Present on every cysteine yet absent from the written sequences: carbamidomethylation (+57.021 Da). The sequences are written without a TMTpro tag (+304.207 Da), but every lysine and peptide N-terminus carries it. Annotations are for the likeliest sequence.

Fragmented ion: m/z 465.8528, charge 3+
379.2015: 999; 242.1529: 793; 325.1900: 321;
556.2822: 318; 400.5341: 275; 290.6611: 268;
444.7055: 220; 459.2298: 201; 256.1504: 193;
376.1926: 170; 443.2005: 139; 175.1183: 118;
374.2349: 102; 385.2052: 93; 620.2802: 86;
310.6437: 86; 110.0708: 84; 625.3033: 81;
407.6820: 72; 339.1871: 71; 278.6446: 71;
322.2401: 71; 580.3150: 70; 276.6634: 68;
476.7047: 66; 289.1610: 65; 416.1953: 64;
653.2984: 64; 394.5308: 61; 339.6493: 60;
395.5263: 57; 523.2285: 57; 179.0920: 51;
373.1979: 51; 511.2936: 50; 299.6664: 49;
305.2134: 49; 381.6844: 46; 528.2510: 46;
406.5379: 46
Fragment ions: H immonium 110.07, y1 175.12, b2-98^2 256.15, y5-64^2 278.64, y2 289.16, cleaved tag 305.21, y5^2 310.64, b3-98^2 339.65, y3 376.19, y4-64 459.23, b2-98 511.29, y4 523.23, y5-64 556.28, y5 620.28
Suggested sequence: S(ph)HS(ph)PM(ox)SNR, probability 99%
Chemical formula: C43[13C]7H85N15[15N]2O23P2S; Monoisotopic mass: 1394.5376 Da; Mass error: -0.7 ppm; Bonds covered: 5 of 7; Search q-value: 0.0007; Precursor neutral mass: 1394.537 Da; Order taken from the database: S1-S3

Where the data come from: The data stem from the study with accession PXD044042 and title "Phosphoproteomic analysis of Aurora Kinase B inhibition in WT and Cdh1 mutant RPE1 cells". Material from Homo sapiens was analysed. Urea lysis, reduction/alkylation, LysC/trypsin digestion, TMT16 labelling, pooling, Fe-NTA phosphopeptide enrichment, StageTip desalting; hrMS2 on Orbitrap Eclipse (flow-through fractionated by basic reverse phase for RTS-SPS-MS3). Sample details: strain: RPE1; material: cells; tmt mix: wild type and Cdh1 mutant, barasertib and untreated. The protease here was trypsin. MS instrument: Orbitrap Eclipse | fragmentation: HCD.